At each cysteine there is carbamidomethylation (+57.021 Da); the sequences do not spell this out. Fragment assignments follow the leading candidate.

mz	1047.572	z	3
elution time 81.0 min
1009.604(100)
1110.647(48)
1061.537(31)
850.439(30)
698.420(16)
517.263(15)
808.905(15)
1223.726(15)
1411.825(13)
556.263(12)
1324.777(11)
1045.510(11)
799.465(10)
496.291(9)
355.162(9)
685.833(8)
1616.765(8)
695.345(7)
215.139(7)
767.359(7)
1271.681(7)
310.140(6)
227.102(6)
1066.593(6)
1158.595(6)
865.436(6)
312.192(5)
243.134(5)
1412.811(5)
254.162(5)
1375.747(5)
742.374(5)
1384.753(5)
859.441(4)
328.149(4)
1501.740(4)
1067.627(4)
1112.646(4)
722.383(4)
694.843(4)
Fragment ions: 1009.604 is y9; 1110.647 is y10; 1061.537 is b9; 850.439 is b7; 698.420 is y6; 808.905 is b14^2; 1223.726 is y11; 1411.825 is y13; 556.263 is int(PETLD); 1324.777 is y12; 799.465 is y7; 496.291 is b4; 355.162 is int(PEQ); 685.833 is b12-H2O^2; 1616.765 is b14; 215.139 is int(TL); 310.140 is int(PET-H2O); 227.102 is int(PE); 1158.595 is b10; 865.436 is b15^2; 312.192 is int(LTP); 243.134 is int(EL); 254.162 is b2; 742.374 is b13-H2O^2; 328.149 is int(PET); 1501.740 is b13; 722.383 is b6; 694.843 is b12^2
Candidate peptides:
* RPELPEQPNPETLDLSTLTPLTPEIIAR: 90%
Theoretical neutral mass: 3139.6765 Da | Cleavages seen: 16 of 27 | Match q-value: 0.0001 | Protein match: Eukaryotic translation initiation factor 2 subunit gamma (ASPBRDRAFT_66284, A0A1L9UHY7) | Position in protein: 55-82 | Species: Aspergillus brasiliensis

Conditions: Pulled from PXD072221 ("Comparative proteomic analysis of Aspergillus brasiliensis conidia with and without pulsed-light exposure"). Species of origin: Aspergillus brasiliensis CBS 101740. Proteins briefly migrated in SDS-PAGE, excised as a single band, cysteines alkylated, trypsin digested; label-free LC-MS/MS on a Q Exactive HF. The sample: strain: CBS 101740; material: conidia; treatment: untreated control; dose: 0 J/cm2. Digestion protease: trypsin. Acquisition was done on Q Exactive HF.